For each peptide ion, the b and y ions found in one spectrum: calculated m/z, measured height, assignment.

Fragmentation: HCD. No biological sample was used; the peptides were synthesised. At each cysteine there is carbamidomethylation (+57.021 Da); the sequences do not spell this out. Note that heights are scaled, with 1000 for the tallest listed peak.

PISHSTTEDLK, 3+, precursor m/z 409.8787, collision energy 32
147.113; 645 y1
211.144; 75 b2
218.121; 151 b4²⁺
260.197; 1000 y2
261.637; 73 b5²⁺
298.176; 46 b3
303.161; 127 y5²⁺
353.685; 165 y6²⁺
362.685; 35 b7²⁺
375.224; 36 y3
397.201; 19 y7²⁺
427.206; 65 b8²⁺
435.235; 115 b4
465.730; 142 y8²⁺
484.720; 223 b9²⁺
504.266; 125 y4
509.246; 110 y9²⁺
522.267; 47 b5
565.788; 173 y10²⁺
605.314; 228 y5
623.315; 23 b6
706.362; 198 y6
724.362; 31 b7
793.394; 142 y7
853.405; 15 b8
930.453; 9 y8
968.432; 54 b9
1017.485; 7 y9

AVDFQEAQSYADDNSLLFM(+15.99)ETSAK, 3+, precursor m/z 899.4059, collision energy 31
147.113; 488 y1
171.113; 427 b2
218.150; 393 y2
286.140; 790 b3
305.182; 227 y3
406.230; 705 y4
433.208; 159 b4
528.276; 557 y9²⁺
535.272; 519 y5
561.267; 207 b5
571.792; 15 y10²⁺
682.308; 228 y6
690.309; 124 b6
761.346; 186 b7
829.376; 1000 y7
889.405; 180 b8
942.460; 967 y8
968.436; 31 y17²⁺
976.437; 40 b9
1055.544; 186 y9
1068.475; 46 y19²⁺
1142.576; 168 y10
1210.537; 66 b11
1486.673; 12 y13
1641.666; 51 b15

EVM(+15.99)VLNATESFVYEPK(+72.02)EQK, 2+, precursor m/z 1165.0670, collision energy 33
147.113; 138 y1
229.118; 80 b2
275.171; 46 y2
376.154; 326 b3
404.214; 30 y3
475.222; 143 b4
588.306; 65 b5
604.330; 48 y4
701.383; 1000 y5
773.386; 31 b7
830.425; 96 y6
1092.557; 66 y8
1239.626; 63 y9
1326.658; 103 y10
1455.700; 45 y11
1556.748; 120 y12
1627.785; 55 y13

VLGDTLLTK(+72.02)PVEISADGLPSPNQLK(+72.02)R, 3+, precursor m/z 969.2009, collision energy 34
175.119; 104 y1
213.160; 29 b2
270.181; 14 b3
375.235; 31 y2
385.208; 17 b4
414.240; 130 y6²⁺
457.756; 13 y7²⁺
486.256; 20 b5
488.319; 31 y3
506.283; 94 y8²⁺
507.298; 10 b9²⁺
599.340; 49 b6
605.358; 11 b11²⁺
616.378; 18 y4
712.424; 26 b7
730.421; 29 y5
827.473; 147 y6
914.505; 63 y7
1011.558; 1000 y8
1013.588; 111 b9
1124.642; 17 y9
1181.664; 70 y10
1209.709; 11 b11
1296.691; 46 y11
1338.751; 40 b12
1367.728; 19 y12
1454.760; 34 y13
1567.844; 22 y14

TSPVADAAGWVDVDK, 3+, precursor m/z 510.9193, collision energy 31
147.113; 459 y1
189.087; 214 b2
262.140; 501 y2
361.208; 264 y3
385.208; 109 b4
445.224; 60 y8²⁺
476.235; 627 y4
538.256; 29 y10²⁺
571.272; 147 b6
575.304; 1000 y5
642.309; 265 b7
761.383; 91 y6
770.368; 23 b9
818.404; 769 y7
889.441; 102 y8
956.447; 15 b10
1146.543; 83 y11

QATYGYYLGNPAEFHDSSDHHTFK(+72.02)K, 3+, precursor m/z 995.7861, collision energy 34
147.113; 1000 y1
200.103; 746 b2
301.151; 259 b3
347.229; 267 y2
494.297; 423 y3
595.345; 426 y4
732.404; 544 y5
869.463; 565 y6
927.924; 662 y15²⁺
1013.456; 637 y17²⁺
1069.998; 585 y18²⁺
1158.554; 549 y9
1261.572; 437 y21²⁺
1410.640; 698 y11
1557.708; 466 y12

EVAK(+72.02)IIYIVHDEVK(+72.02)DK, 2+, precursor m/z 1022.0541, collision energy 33
147.113; 185 y1
229.118; 441 b2
262.140; 127 y2
300.155; 129 b3
462.256; 342 y3
500.271; 682 b4
561.324; 171 y4
613.356; 365 b5
690.367; 236 y5
715.880; 94 y11²⁺
726.440; 137 b6
805.394; 409 y6
942.453; 626 y7
1041.521; 690 y8
1154.605; 508 y9
1317.668; 877 y10
1430.753; 1000 y11
1543.837; 449 y12

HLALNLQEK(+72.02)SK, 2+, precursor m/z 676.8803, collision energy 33
147.113; 133 y1
234.145; 157 y2
251.150; 1000 b2
322.187; 201 b3
434.261; 202 y3
435.271; 108 b4
549.314; 108 b5
563.304; 148 y4
662.398; 58 b6
691.362; 109 y5
790.457; 95 b7
804.446; 135 y6
918.489; 176 y7
919.500; 185 b8
1031.573; 213 y8
1102.610; 931 y9
1215.694; 306 y10

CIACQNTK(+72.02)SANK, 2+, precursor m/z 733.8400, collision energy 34
147.113; 271 y1
261.156; 537 y2
332.193; 305 y3
419.225; 1000 y4
619.341; 490 y5
720.389; 513 y6
834.432; 798 y7
962.490; 523 y8

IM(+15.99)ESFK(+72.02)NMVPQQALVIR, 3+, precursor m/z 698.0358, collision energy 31
175.119; 326 y1
261.127; 60 b2
288.203; 179 y2
387.271; 132 y3
390.169; 33 b3
412.697; 146 b6²⁺
462.785; 246 y8²⁺
469.718; 57 b7²⁺
477.201; 60 b4
500.355; 157 y4
512.319; 31 y9²⁺
535.238; 22 b8²⁺
571.393; 46 y5
624.270; 49 b5
633.299; 6 b10²⁺
697.328; 19 b11²⁺
761.357; 11 b12²⁺
824.386; 65 b6
827.510; 66 y7
902.952; 7 b15²⁺
916.490; 32 y15²⁺
924.562; 1000 y8
938.429; 123 b7
1023.631; 29 y9
1069.469; 57 b8
1154.671; 8 y10
1268.714; 11 y11

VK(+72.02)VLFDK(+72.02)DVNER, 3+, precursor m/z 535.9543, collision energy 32
175.119; 289 y1
259.140; 28 y4²⁺
300.192; 715 b2
304.162; 168 y2
399.260; 628 b3
416.712; 59 y6²⁺
418.204; 648 y3
474.225; 86 y7²⁺
512.344; 270 b4
517.273; 466 y4
632.300; 1000 y5
659.413; 109 b5
774.440; 114 b6
832.416; 79 y6
947.443; 74 y7
1089.583; 30 b8
1094.511; 21 y8

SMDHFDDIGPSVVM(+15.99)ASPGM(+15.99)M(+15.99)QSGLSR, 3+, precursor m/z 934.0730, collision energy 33
175.119; 996 y1
219.080; 171 b2
432.257; 129 y4
519.289; 133 y5
548.250; 642 y10²⁺
848.288; 526 b7
961.372; 644 b8
1018.393; 548 b9
1095.492; 1000 y10
1301.547; 253 b12
1400.597; 182 y13
1400.615; 182 b13